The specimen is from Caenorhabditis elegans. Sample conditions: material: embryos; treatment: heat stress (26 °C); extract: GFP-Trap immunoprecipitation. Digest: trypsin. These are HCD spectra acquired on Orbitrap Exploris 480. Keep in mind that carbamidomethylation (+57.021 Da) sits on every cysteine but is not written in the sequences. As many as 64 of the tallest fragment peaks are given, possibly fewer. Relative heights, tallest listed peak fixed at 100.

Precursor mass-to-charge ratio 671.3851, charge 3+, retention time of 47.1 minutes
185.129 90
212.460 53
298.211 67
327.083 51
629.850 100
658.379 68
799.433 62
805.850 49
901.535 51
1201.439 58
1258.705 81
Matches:
1) IAIVQAGTPLFDKPATLEK	60%
2) another sequence or form	40%
Observed mass: 2011.133 Da
Peaks accounted for:
185.129 90 b2
212.460 53 ?
298.211 67 b3
327.083 51 ?
629.850 100 y11 2+
658.379 68 y6
799.433 62 y15-H2O 2+
805.850 49 ?
901.535 51 ?
1201.439 58 ?
1258.705 81 y11